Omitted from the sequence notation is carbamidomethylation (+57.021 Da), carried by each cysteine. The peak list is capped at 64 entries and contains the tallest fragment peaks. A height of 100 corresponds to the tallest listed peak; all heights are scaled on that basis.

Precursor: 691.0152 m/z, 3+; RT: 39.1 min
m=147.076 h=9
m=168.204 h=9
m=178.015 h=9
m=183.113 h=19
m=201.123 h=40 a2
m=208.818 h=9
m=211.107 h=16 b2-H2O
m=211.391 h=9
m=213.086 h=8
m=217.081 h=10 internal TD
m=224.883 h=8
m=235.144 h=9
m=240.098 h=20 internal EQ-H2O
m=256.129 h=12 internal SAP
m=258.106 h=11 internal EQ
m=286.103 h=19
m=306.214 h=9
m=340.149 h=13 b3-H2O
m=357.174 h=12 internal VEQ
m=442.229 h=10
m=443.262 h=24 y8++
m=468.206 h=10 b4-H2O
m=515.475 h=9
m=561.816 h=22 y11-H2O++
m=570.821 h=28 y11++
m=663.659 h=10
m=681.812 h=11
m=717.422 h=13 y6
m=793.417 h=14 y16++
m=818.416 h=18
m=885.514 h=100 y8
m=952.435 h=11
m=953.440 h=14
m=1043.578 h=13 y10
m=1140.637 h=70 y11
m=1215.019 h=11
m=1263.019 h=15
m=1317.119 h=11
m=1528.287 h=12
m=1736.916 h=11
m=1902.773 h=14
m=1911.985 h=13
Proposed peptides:
* EVEQATDSAPGTPATEALRK, probability 0.90
Matched intensity: 60% | Residues the ladder does not order: E1-Q4, A5-A9, G11-T12, P13-A14, T15-K20

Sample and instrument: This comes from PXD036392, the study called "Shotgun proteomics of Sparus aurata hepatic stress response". The biological material was derived from Sparus aurata. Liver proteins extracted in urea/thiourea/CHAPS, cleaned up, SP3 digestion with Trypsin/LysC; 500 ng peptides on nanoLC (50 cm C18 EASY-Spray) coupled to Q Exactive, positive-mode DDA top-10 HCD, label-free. Sample details: material: liver; trial: overcrowding; time: 54 days. Protein digestion was performed with trypsin. Spectra from Q Exactive.